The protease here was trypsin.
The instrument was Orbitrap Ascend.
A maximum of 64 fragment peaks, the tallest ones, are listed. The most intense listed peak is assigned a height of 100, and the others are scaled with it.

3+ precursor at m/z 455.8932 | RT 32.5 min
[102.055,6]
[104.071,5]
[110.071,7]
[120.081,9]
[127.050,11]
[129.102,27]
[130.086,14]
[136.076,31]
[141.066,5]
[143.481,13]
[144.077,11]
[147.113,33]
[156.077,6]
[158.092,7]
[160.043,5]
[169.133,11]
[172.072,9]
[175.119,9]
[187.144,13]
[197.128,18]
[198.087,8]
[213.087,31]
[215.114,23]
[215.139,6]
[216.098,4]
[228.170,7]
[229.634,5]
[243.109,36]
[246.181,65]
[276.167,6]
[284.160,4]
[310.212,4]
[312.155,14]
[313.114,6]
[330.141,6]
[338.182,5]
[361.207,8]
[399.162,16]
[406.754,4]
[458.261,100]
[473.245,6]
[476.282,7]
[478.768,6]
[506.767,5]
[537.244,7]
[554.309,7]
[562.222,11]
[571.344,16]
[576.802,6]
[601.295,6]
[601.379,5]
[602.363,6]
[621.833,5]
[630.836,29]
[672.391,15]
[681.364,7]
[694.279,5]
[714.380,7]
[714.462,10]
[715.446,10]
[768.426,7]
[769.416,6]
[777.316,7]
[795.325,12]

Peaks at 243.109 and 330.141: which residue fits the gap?
Between the peaks lies a gap of 87.032, matching serine (S), for which the residue mass is 87.032.

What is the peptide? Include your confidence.
1. [Carbamidomethyl]-NASSYNTLPDVK (probable, 90%)

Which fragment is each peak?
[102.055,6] ?
[104.071,5] ?
[110.071,7] ?
[120.081,9] ?
[127.050,11] ?
[129.102,27] y1-18
[130.086,14] y1-17
[136.076,31] Imm-Y
[141.066,5] ?
[143.481,13] ?
[144.077,11] a1
[147.113,33] y1
[156.077,6] ?
[158.092,7] ?
[160.043,5] ?
[169.133,11] ?
[172.072,9] b1
[175.119,9] ?
[187.144,13] int. TL-28
[197.128,18] int. TL-18
[198.087,8] int. NT-18
[213.087,31] int. PD
[215.114,23] a2
[215.139,6] int. TL
[216.098,4] int. NT
[228.170,7] y2-18
[229.634,5] y4^2
[243.109,36] b2
[246.181,65] y2
[276.167,6] ?
[284.160,4] ?
[310.212,4] ?
[312.155,14] int. PDV
[313.114,6] b3-17
[330.141,6] b3
[338.182,5] ?
[361.207,8] y3
[399.162,16] b4-18
[406.754,4] ?
[458.261,100] y4
[473.245,6] ?
[476.282,7] ?
[478.768,6] ?
[506.767,5] ?
[537.244,7] ?
[554.309,7] ?
[562.222,11] b5-18
[571.344,16] y5
[576.802,6] ?
[601.295,6] ?
[601.379,5] ?
[602.363,6] ?
[621.833,5] ?
[630.836,29] ?
[672.391,15] y6
[681.364,7] ?
[694.279,5] b6
[714.380,7] ?
[714.462,10] ?
[715.446,10] ?
[768.426,7] y7-18
[769.416,6] y7-17
[777.316,7] b7-18
[795.325,12] b7

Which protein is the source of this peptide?
Mitotic chromosome and X-chromosome-associated protein mix-1 (mix-1, Q09591), residues 591 to 602.

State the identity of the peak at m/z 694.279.
You are looking at b6 at m/z 694.279, which corresponds to the first 6 residues (NASSYN), charge 1+.